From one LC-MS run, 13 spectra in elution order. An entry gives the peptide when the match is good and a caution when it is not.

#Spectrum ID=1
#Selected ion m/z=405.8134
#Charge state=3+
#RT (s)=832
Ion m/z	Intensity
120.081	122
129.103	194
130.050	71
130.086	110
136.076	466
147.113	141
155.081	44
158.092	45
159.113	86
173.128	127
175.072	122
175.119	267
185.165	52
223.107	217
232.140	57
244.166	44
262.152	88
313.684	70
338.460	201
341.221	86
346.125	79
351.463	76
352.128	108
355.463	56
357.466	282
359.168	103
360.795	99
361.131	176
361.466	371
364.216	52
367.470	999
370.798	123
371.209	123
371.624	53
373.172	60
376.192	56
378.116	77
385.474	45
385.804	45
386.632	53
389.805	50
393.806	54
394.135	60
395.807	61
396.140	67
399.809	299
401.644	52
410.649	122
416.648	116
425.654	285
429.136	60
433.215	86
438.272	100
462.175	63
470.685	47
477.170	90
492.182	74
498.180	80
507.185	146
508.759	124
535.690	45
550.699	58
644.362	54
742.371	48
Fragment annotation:
y1	175.119
y2	262.152
y3	376.192
y4	433.215
y7 2+	425.654
y8 2+	507.185
y8 3+	338.460
y9 2+	550.699
y9 3+	367.470
y1-NH3	158.092
y3-NH3	359.168
y7-H2O 2+	416.648
y8-H2O 2+	498.180
a2	175.072
p-H2O 3+	399.809
imm(Y)	136.076
Proposed peptide: DSYESYGNSR + a calcium ion in place of two protons (+37.947 Da) (site open)
Confidence: 0.90
Observed mass: 1214.418 Da

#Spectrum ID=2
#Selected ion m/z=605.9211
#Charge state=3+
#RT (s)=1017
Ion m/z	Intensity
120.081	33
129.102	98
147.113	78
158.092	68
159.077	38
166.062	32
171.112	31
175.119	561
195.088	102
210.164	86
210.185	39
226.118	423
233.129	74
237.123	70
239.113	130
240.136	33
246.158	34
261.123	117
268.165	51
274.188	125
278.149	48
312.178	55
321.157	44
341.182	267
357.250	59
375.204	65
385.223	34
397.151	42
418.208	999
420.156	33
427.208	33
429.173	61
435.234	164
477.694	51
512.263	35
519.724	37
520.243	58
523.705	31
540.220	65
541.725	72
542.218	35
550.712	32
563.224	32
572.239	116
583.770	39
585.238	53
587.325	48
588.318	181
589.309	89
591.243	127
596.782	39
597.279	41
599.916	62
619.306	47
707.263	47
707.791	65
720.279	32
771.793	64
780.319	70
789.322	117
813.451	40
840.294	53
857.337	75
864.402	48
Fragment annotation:
y1	175.119
y2	274.188
y5	619.306
y9 2+	550.712
y12 2+	707.791
y13 2+	789.322
y14 3+	572.239
b2	239.113
b12 2+	707.263
b13 2+	771.793
y1-NH3	158.092
y3-H2O	385.223
y13-H2O 2+	780.319
b5-H2O	585.238
p-H2O 3+	599.916
Proposed peptide: THYSNIEANESEEVR, carrying a calcium ion in place of two protons (+37.947 Da) at an undetermined site
Confidence: 0.90
Observed mass: 1814.741 Da

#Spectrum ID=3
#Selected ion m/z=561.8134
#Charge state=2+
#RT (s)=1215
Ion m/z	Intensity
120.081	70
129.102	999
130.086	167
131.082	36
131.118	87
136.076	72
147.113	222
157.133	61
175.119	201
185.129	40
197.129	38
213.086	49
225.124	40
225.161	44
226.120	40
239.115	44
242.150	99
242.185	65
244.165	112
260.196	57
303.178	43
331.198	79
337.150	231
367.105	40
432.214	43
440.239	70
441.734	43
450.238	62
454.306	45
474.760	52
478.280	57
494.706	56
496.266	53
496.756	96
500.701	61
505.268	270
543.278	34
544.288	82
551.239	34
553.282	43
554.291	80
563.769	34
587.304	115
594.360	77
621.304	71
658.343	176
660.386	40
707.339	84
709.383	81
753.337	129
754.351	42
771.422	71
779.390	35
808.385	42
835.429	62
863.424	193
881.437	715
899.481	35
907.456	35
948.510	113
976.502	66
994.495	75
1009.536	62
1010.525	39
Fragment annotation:
y1	147.113
y2	260.196
y6	709.383
y8	881.437
y9	1009.536
y9 2+	505.268
b2	242.185
b5	551.239
b8	863.424
b8 2+	432.214
b9	976.502
y1-H2O	129.102
y1-NH3	130.086
y9-H2O 2+	496.266
y9-NH3 2+	496.756
b2-NH3	225.161
a8	835.429
a9	948.510
Proposed peptide: LKGDDLQAIK, carrying a sodium ion in place of a proton (+21.982 Da) at an undetermined site
Confidence: 0.90
Observed mass: 1121.612 Da

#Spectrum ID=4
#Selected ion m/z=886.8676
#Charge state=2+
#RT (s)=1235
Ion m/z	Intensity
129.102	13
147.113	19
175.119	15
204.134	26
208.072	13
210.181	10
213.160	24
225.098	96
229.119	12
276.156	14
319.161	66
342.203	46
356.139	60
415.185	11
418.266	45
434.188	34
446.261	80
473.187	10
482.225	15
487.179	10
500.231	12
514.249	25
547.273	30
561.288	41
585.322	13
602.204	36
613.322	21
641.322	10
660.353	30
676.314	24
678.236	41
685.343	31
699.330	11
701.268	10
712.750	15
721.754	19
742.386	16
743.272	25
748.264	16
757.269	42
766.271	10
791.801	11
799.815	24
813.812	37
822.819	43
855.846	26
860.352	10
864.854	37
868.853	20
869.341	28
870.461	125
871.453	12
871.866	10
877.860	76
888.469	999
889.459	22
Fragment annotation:
y1	147.113
y4	418.266
b2	225.098
b3	356.139
b4	487.179
b5	602.204
b6	701.268
b12 2+	678.236
b13 2+	721.754
b14 2+	757.269
b15 2+	813.812
y1-H2O	129.102
b13-H2O 2+	712.750
b14-H2O 2+	748.264
p-H2O 2+	877.860
Proposed peptide: SHMMDVQGSTQDSAIK and a calcium ion in place of two protons (+37.947 Da), position not fixed by the fragments
Confidence: 0.90
Observed mass: 1771.721 Da

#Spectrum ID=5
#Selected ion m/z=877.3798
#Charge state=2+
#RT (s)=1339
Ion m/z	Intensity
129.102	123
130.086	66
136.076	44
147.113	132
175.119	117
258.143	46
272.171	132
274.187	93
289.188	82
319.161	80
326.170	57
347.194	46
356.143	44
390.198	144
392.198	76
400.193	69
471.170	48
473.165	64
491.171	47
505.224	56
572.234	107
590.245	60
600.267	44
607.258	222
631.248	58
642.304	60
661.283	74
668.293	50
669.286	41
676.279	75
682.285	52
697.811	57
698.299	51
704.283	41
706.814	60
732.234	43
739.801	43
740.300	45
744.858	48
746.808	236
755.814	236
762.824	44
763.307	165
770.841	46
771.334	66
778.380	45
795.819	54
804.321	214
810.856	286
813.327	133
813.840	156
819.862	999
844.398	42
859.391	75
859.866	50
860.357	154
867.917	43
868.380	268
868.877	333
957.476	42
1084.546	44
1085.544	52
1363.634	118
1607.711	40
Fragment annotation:
y1	147.113
y3	347.194
y12 2+	706.814
y13 2+	771.334
y14 2+	819.862
b4	471.170
b12 2+	704.283
b13 2+	739.801
b14 2+	804.321
y1-H2O	129.102
y1-NH3	130.086
y2-H2O	258.143
y12-H2O 2+	697.811
y12-NH3 2+	698.299
y13-NH3 2+	762.824
y14-H2O 2+	810.856
p-H2O 2+	868.380
PEE internal	356.143
b13 2+ M+1	740.300
p-H2O 2+ M+1	868.877
Proposed peptide: DPEEIEKEEQAAAEK with a calcium ion in place of two protons (+37.947 Da) (unlocalised)
Confidence: 0.90
Observed mass: 1752.745 Da

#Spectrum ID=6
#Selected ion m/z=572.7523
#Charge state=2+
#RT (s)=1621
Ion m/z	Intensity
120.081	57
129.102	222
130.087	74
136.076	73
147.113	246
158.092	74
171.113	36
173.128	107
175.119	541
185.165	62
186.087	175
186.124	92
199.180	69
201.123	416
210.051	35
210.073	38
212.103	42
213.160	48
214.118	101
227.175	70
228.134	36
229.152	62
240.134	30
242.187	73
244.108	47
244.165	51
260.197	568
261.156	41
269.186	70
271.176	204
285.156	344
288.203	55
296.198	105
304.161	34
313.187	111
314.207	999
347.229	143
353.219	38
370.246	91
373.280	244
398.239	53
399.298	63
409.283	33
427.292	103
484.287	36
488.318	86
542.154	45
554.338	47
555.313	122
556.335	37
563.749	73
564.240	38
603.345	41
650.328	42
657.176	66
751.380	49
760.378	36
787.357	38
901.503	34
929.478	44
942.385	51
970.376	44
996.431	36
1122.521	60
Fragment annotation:
y1	175.119
y2	288.203
y4	488.318
y5	603.345
b5	542.154
b6	657.176
b9	970.376
y1-NH3	158.092
y2-NH3	271.176
y9-NH3	996.431
a9	942.385
p-H2O 2+	563.749
p-NH3 2+	564.240
Proposed peptide: MGESDDSILR, carrying a sodium ion in place of a proton (+21.982 Da) at an undetermined site
Confidence: 0.35
Observed mass: 1143.490 Da

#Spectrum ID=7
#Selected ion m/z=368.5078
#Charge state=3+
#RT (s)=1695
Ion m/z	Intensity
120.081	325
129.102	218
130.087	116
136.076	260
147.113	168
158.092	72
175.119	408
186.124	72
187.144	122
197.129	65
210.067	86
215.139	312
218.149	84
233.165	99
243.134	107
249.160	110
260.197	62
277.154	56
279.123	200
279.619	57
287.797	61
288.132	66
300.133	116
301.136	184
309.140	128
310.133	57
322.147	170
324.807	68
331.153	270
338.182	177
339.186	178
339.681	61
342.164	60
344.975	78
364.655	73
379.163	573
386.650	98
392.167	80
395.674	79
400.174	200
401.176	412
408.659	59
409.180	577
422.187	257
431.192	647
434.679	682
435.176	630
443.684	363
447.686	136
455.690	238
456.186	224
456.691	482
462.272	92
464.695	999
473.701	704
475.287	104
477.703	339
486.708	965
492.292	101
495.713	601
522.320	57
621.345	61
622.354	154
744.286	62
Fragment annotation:
y1	175.119
y2	338.182
y6 2+	395.674
y7 2+	431.192
y7 3+	287.797
y8 2+	495.713
b2	243.134
y1-NH3	158.092
y7-H2O 2+	422.187
y8-H2O 2+	486.708
a2	215.139
imm(Y)	136.076
y7 3+ M+1	288.132
Proposed peptide: LEAEIATYR plus a calcium ion in place of two protons (+37.947 Da), site not determined
Confidence: 0.90
Observed mass: 1102.502 Da

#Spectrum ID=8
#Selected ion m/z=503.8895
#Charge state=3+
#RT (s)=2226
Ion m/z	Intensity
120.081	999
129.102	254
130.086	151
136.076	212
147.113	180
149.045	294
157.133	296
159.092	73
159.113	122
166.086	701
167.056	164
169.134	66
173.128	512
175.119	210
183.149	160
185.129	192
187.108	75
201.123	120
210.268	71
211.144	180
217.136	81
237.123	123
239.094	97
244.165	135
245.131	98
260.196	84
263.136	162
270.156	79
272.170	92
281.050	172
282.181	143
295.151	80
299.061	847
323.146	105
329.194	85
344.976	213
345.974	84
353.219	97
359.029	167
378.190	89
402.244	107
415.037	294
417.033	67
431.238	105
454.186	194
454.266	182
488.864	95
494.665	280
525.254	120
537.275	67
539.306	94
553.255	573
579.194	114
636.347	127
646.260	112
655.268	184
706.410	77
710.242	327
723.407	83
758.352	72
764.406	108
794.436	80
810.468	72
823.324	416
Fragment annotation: -
Proposed peptide: not identified
Observed mass: 1508.647 Da

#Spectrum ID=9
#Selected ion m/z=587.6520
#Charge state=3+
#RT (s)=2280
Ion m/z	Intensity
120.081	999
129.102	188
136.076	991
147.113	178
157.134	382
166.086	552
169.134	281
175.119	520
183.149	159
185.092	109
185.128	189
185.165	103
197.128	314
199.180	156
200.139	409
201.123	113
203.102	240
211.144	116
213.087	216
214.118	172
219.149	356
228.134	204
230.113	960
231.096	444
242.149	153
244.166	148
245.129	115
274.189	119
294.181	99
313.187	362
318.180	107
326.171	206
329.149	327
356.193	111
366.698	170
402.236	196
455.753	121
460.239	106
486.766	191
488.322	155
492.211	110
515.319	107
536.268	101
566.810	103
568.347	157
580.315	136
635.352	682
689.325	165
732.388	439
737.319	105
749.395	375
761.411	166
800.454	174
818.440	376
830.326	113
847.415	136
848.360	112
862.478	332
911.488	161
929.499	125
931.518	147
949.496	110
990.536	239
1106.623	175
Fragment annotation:
y1	147.113
y4	460.239
y8 2+	455.753
y10	1106.623
b2	231.096
y1-H2O	129.102
b2-H2O	213.087
a2	203.102
Proposed peptide: TEVPVEPVLTVHPESK
Confidence: 0.55
Observed mass: 1759.934 Da

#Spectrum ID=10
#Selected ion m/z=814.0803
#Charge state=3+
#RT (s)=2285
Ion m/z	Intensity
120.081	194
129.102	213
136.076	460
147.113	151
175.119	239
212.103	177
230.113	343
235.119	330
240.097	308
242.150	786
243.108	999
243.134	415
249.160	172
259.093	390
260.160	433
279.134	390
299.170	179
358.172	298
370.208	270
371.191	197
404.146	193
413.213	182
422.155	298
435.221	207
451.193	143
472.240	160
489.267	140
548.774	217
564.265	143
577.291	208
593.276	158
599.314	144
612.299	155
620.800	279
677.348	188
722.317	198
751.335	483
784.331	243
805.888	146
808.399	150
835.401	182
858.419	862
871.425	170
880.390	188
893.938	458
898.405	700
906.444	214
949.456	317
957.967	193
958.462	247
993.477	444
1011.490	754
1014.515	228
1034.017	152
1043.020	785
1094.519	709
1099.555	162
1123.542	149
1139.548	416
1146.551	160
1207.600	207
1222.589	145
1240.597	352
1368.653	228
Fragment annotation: -
Proposed peptide: unassigned
Observed mass: 2439.219 Da

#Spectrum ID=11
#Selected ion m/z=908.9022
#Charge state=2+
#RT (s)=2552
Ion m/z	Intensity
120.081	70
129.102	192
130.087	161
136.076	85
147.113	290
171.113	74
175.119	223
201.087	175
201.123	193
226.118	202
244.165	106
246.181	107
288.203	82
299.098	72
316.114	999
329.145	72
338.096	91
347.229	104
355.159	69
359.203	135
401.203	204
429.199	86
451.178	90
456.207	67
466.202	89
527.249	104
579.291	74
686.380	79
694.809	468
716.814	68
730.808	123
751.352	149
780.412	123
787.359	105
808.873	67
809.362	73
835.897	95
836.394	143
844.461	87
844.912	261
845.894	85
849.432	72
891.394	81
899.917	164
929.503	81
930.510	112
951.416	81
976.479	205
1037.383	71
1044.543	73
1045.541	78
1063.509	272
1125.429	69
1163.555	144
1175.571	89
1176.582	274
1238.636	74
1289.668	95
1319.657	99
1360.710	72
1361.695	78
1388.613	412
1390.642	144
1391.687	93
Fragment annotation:
y1	147.113
y2	246.181
y3	347.229
y12	1388.613
y12 2+	694.809
y13 2+	751.352
y14 2+	808.873
b2	201.087
b3	316.114
b4	429.199
b9	1037.383
y1-H2O	129.102
y1-NH3	130.087
a4	401.203
imm(F)	120.081
Proposed peptide: AEDIPQMDDAFSQTVK and a sodium ion in place of a proton (+21.982 Da), position not fixed by the fragments
Confidence: 0.40
Observed mass: 1815.790 Da

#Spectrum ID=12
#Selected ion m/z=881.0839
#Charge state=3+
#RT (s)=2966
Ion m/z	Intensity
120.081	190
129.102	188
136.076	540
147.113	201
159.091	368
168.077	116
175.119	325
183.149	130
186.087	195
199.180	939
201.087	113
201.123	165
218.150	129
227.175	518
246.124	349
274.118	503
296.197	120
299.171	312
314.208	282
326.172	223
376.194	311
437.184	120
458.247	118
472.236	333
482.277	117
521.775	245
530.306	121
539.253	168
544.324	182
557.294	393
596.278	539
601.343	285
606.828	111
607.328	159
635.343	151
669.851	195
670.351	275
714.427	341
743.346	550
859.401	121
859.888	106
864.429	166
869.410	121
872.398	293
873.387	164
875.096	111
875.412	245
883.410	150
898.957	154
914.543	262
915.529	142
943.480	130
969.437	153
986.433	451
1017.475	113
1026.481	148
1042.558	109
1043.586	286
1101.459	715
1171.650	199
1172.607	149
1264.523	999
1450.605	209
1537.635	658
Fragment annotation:
y1	147.113
y4	544.324
y17 2+	969.437
b2	186.087
b3	299.171
y1-H2O	129.102
y18-NH3 2+	1017.475
b2-H2O	168.077
p-NH3 3+	875.412
imm(F)	120.081
imm(Y)	136.076
Proposed peptide: QGLYELSASNFELHVAQGDHFIK, carrying a calcium ion in place of two protons (+37.947 Da) at an undetermined site
Confidence: 0.40
Observed mass: 2640.230 Da

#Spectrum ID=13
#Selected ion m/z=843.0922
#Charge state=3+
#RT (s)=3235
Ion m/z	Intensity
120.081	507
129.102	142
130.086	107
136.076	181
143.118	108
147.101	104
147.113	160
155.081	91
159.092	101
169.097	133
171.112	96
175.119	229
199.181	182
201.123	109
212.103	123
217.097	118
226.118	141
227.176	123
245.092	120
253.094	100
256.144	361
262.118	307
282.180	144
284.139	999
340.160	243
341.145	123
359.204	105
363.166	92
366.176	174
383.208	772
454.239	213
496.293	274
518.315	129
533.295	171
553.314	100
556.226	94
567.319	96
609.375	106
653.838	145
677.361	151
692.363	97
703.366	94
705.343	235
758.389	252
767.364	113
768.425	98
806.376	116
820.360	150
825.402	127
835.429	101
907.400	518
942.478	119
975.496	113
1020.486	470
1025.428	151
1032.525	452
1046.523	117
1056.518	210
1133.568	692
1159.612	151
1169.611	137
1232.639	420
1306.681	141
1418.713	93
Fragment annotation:
y1	147.113
y9	1046.523
y10	1159.612
y18 2+	1032.525
y20 2+	1133.568
b2	262.118
b3	363.166
y1-H2O	129.102
y1-NH3	130.086
y2-NH3	201.123
b2-NH3	245.092
DLH internal	366.176
PDDLD internal	556.226
imm(F)	120.081
imm(Y)	136.076
Proposed peptide: FNTTPDDLDLHVIYDVSHNIAK
Confidence: 0.90
Chemical formula: C113H171N29O37 | Observed mass: 2526.255 Da

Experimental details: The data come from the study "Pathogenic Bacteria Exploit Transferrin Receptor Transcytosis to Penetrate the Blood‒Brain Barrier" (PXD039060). Derived from Homo sapiens. Digested with trypsin. Run on Q Exactive HF, fragmented with HCD.